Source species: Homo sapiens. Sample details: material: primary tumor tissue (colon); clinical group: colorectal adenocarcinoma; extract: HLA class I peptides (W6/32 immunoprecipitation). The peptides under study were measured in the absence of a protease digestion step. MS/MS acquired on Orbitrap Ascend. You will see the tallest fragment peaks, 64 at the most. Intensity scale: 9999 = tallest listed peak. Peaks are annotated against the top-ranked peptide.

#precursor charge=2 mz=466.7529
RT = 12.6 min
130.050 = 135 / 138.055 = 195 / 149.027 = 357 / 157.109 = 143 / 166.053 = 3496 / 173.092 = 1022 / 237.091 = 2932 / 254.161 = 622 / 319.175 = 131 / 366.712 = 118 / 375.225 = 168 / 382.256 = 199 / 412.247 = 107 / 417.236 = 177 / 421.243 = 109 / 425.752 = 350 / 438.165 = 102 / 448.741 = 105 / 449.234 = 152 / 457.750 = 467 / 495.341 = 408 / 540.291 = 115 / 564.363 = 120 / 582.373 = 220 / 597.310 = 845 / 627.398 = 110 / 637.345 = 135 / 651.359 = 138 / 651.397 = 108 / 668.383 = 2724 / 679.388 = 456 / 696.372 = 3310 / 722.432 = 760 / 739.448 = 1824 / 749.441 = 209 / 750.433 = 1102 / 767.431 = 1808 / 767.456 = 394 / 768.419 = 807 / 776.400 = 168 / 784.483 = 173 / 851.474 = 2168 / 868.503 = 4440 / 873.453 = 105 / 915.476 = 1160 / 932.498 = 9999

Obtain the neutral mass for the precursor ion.
Applying (m/z − 1.00728) × 2 yields 931.491 Da.

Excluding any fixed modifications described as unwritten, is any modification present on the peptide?
Yes. Modification list: oxidation on M8.

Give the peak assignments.
mz,ion
166.053,y(1)
237.091,y(2)
438.165,y(4)
776.400,y(7)
254.161,b(2)
382.256,b(3)
495.341,b(4)
582.373,b(5)
767.456,b(7)
173.092,y(2)-64
564.363,b(5)-18
679.388,b(6)-17
749.441,b(7)-18
750.433,b(7)-17
375.225,b(7)-18(2+)
457.750,p-18(2+)
932.498,p

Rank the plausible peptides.
RPKLSNAM[+15.9949]
Probability correct: 0.99
Close rivals: n/a

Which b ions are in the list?
b2, b3, b4, b5 and b7.

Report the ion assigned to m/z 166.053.
m/z 166.053, ion y(1), the last residue (M), charge 1+.

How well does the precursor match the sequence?
The computed m/z is 466.7527; the error is therefore +0.3 ppm.

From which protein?
G protein pathway suppressor 2 (GPS2, Q13227), residues 7 to 14.